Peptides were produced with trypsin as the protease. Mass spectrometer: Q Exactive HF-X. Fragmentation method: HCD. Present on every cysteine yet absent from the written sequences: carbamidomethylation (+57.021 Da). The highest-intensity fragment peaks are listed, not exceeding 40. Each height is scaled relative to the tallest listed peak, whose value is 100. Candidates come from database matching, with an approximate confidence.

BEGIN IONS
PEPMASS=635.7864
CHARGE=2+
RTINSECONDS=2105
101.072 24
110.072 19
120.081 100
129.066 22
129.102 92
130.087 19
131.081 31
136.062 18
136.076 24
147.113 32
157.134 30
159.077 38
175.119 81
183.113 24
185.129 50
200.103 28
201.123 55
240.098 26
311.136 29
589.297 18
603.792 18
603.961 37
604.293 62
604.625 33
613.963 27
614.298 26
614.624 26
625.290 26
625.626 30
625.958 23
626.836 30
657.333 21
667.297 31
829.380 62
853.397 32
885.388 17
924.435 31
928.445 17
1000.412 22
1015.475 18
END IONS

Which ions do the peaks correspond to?
175.119: y1, 667.297: y5, 853.397: y7, 924.435: y8, 129.066: b2, 200.103: b3, 101.072: a2, 603.792: precursor-CH4SO++, 120.081: immonium F

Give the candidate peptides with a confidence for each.
AGAM(+15.99)ASVFQGCR (confidence 99%)